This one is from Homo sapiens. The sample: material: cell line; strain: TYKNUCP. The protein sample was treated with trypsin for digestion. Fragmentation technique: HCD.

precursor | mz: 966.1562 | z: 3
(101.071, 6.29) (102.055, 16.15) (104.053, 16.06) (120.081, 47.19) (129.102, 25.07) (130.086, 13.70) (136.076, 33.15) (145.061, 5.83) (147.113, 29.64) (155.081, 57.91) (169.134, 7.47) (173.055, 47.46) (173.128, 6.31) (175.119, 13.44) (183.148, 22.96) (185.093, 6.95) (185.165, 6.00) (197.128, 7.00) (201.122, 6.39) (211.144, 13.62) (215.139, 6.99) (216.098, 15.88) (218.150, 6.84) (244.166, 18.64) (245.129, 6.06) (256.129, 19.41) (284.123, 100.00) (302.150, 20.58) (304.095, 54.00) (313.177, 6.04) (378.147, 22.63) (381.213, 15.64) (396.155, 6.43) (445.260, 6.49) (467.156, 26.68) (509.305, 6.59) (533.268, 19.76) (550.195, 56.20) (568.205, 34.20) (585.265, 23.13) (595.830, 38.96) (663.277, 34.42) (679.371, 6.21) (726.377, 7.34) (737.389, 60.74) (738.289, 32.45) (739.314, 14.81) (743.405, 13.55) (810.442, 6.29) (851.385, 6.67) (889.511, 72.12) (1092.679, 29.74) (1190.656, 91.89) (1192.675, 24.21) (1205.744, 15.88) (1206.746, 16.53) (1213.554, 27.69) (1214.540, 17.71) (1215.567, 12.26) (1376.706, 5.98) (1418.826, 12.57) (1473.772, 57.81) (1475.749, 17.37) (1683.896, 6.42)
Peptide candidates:
1. [Carbamyl]-EMYTLGITNFPIPGEPGFPLNAIYAK (prob. 99%)
Modifications: carbamylation on the N-terminus; Calculated monoisotopic mass: 2895.4517 Da; Precursor mass error: -1.7 ppm; Explained intensity: 78%; Cleavages seen: 14 of 25; Order not shown by the fragments: L5-I7, T8-F10, P11-I12, G14-E15, P16-F18, P19-L20, N21-I23
What each peak is: 102.06 immonium E, 104.05 immonium M, 120.08 immonium F, 129.10 y1-H2O, 130.09 y1-NH3, 136.08 immonium Y, 145.06 a1, 147.11 y1, 155.08 PG internal, 173.06 b1, 183.15 PI-CO internal, 197.13 TL-H2O internal, 201.12 y2-NH3, 211.14 PI internal, 215.14 TL internal, 216.10 TN internal, 218.15 y2, 245.13 FP internal, 284.12 PGE internal, 302.15 PGF internal, 304.10 b2, 378.15 MYT-H2O internal, 381.21 y3, 396.16 MYT internal, 445.26 y8²⁺, 467.16 b3, 509.31 PLNAI internal, 550.20 b4-H2O, 568.21 b4, 585.27 PGEPGF internal, 595.83 y11²⁺, 663.28 b5-H2O, 679.37 y6, 737.39 y14²⁺, 851.39 b7, 889.51 y8, 1190.66 y11, 1213.55 b10, 1376.71 y13, 1473.77 y14, 1683.90 y16